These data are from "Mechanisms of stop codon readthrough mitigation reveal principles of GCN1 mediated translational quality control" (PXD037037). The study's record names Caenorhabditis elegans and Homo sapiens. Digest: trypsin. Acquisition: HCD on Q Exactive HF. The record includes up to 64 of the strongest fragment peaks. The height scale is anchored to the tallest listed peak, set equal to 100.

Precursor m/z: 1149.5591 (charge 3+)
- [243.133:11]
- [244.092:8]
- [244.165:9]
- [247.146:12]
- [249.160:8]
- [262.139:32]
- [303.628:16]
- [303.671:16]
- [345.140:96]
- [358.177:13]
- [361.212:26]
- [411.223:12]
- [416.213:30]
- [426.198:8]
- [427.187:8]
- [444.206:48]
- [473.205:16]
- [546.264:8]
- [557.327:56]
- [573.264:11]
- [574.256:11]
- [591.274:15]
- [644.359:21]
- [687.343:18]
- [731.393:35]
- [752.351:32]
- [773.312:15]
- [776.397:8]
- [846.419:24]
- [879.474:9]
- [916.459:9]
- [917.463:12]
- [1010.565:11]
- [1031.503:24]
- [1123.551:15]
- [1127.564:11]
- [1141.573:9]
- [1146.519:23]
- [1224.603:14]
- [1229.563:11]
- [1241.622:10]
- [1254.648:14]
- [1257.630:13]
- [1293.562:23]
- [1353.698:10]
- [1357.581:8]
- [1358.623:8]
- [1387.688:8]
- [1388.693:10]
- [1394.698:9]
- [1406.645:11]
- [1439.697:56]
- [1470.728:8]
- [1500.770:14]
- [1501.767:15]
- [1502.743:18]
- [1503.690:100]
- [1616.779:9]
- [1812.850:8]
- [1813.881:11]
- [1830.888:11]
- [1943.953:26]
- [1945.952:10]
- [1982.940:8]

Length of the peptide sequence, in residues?
Residues: 31.

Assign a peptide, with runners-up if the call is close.
1) TENVFVDEPLIHATTYIPLM[Oxidation]DNADSSPVVDK (confident, 99%)

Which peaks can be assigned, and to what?
- 244.092: EN internal
- 247.146: VF internal
- 262.139: y2
- 345.140: b3
- 358.177: PLM[Oxidation] internal
- 361.212: y3
- 411.223: PVVD internal
- 416.213: a4
- 426.198: b4-H2O
- 427.187: b4-NH3
- 444.206: b4
- 473.205: PLM[Oxidation]D internal
- 557.327: y5
- 573.264: b5-H2O
- 574.256: b5-NH3
- 591.274: b5
- 644.359: y6
- 731.393: y7
- 752.351: y14²⁺
- 846.419: y8
- 917.463: y9
- 1031.503: y10
- 1146.519: y11
- 1229.563: y12-CH4SO
- 1257.630: b11
- 1293.562: y12
- 1358.623: b24²⁺
- 1394.698: b12
- 1406.645: y13
- 1439.697: y14-CH4SO
- 1503.690: y14
- 1616.779: y15
- 1813.881: b16-NH3
- 1830.888: b16
- 1943.953: b17

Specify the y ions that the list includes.
y2, y3, y5, y6, y7, y8, y9, y10, y11, y12, y13, y14 and y15.